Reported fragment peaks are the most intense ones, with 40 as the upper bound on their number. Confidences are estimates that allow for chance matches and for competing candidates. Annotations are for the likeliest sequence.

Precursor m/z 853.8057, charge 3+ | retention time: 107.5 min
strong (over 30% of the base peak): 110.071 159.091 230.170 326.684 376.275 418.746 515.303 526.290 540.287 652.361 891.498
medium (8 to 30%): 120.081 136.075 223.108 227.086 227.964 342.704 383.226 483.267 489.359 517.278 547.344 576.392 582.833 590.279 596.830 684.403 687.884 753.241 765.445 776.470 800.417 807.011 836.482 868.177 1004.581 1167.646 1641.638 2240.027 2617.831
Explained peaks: y1 at 376.275, y2 at 489.359, y3 at 576.392, y5 at 776.470, y6 at 891.498, y7 at 1004.581, y8 at 1167.646, b3 at 515.303, b4 at 652.361, b4^2+ at 326.684, b5 at 765.445, b5^2+ at 383.226, b6 at 836.482, b6^2+ at 418.746, b7^2+ at 483.267, b8^2+ at 540.287, b9^2+ at 596.830, b11-18^2+ at 687.884, H immonium at 110.071, Y immonium at 136.075, cleaved tag at 230.170
Call: (+229.16)-GLDHIAENILSYLDAESLK(+229.16) (0.99)
Modifications: a TMT 6/10/11-plex tag on the N-terminus and a TMT 6/10/11-plex tag on K19
Formula: C109[13C]8H189N25[15N]2O36
Calculated mass: 2558.3998 Da
Bonds covered: 14 of 18
From protein: Supernumerary limbs, isoform B (slmb, A0A0B4KHK1)
Position in protein: 96-114
Species: Drosophila melanogaster
Precursor neutral mass: 2558.395 Da
Residues the ladder does not order: G1-D3, L10-S11, A15-E16

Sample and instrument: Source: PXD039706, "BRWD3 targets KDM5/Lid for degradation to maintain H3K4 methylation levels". This sample is of Drosophila melanogaster origin. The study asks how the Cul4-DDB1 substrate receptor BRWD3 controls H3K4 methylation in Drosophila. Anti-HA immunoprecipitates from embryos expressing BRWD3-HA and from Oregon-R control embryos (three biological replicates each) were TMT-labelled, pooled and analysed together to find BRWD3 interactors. Recorded for this sample: material: embryos; time: 18-24 h after egg laying; extract: anti-HA immunoprecipitation; mixed conditions: BRWD3-HA IP and Oregon-R control IP, 3 replicates each. The proteins underwent trypsin digestion. Instrument = Orbitrap Fusion; fragmentation = HCD.